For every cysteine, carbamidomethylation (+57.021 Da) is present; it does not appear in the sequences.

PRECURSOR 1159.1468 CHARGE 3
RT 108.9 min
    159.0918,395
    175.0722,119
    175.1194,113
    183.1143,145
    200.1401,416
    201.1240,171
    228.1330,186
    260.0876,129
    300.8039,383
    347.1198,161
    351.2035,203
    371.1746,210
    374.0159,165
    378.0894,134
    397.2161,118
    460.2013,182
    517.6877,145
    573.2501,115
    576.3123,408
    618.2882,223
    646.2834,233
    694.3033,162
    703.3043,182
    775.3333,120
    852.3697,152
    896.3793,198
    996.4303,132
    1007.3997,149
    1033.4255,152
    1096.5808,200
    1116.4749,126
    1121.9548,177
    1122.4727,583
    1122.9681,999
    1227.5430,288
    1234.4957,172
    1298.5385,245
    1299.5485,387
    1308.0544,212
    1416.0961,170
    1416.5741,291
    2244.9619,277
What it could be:
1) LSSGDWGCCPIPEAVCCLDHQHCCPQGFK: 0.90
Modifications: only the fixed ones
Chemical formula: C144H215N43O46S6
Cleavages seen: 10 of 28
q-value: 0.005
Order taken from the database: L1-S2, S3-D5, C8-I11, P12-D19, H20-Q21, P25-Q26, G27-K29
Annotation:
- 159.09: Imm-W
- 183.11: b2-H2O
- 201.12: b2
- 260.09: internal-SGD
- 347.12: internal-SSGD
- 351.20: y3
- 371.17: internal-CPI
- 378.09: internal-GCC
- 460.20: b5
- 576.31: y5
- 618.29: a6
- 646.28: b6
- 703.30: b7
- 896.38: y7
- 1033.43: y8
- 1121.95: y18 2+
- 1298.54: y10
- 1299.55: y10 isotope

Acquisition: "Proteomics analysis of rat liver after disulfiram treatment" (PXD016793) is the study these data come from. Organism(s): Rattus norvegicus. Sample conditions: strain: Sprague-Dawley; material: liver; treatment: none (standard diet alone); dose: 0 mg/kg body weight; medium: standard diet; time: 12 weeks. Peptides were generated by digestion with trypsin. MS2 spectra: HCD, acquired on Q Exactive.